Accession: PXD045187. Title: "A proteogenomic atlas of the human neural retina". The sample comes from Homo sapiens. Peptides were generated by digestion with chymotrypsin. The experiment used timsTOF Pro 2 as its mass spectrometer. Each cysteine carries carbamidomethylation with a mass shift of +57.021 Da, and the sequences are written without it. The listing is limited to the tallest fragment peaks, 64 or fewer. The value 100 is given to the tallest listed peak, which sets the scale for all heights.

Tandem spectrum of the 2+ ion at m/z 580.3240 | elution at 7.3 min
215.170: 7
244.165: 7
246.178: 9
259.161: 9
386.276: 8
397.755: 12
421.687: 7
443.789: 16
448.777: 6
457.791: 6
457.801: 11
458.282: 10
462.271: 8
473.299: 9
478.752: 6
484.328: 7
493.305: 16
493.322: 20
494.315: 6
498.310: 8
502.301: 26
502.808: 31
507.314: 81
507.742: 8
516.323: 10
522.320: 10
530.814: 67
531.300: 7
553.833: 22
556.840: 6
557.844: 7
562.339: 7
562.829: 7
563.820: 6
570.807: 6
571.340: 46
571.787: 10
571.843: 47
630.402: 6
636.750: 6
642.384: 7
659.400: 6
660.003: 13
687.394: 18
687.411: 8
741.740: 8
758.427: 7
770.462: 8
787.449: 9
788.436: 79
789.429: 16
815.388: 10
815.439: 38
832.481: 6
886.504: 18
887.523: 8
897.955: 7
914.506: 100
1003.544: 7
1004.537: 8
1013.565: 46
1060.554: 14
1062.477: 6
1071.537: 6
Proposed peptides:
1. VGSKTREGVVQ (99%)
Modified residues: none; Formula: C48H86N16O17; Error: -1.9 ppm; Bond coverage: 8 of 10; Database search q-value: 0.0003; Organism: Homo sapiens; Precursor neutral mass: 1158.633 Da; Peptide ends: one end was not made by the enzyme
Annotation:
215.170: 7 ?
244.165: 7 ?
246.178: 9 ?
259.161: 9 ?
386.276: 8 ?
397.755: 12 ?
421.687: 7 ?
443.789: 16 ?
448.777: 6 ?
457.791: 6 ?
457.801: 11 ?
458.282: 10 ?
462.271: 8 ?
473.299: 9 ?
478.752: 6 ?
484.328: 7 ?
493.305: 16 ?
493.322: 20 ?
494.315: 6 ?
498.310: 8 ?
502.301: 26 ?
502.808: 31 ?
507.314: 81 ?
507.742: 8 ?
516.323: 10 ?
522.320: 10 ?
530.814: 67 ?
531.300: 7 ?
553.833: 22 ?
556.840: 6 ?
557.844: 7 ?
562.339: 7 ?
562.829: 7 ?
563.820: 6 ?
570.807: 6 ?
571.340: 46 parent-H2O++
571.787: 10 ?
571.843: 47 parent-H2O++ M+1
630.402: 6 ?
636.750: 6 ?
642.384: 7 ?
659.400: 6 ?
660.003: 13 ?
687.394: 18 y6
687.411: 8 ?
741.740: 8 ?
758.427: 7 b7
770.462: 8 ?
787.449: 9 a8
788.436: 79 y7
789.429: 16 y7 M+1
815.388: 10 ?
815.439: 38 b8
832.481: 6 ?
886.504: 18 a9
887.523: 8 ?
897.955: 7 ?
914.506: 100 b9
1003.544: 7 y9
1004.537: 8 y9 M+1
1013.565: 46 b10
1060.554: 14 y10
1062.477: 6 ?
1071.537: 6 ?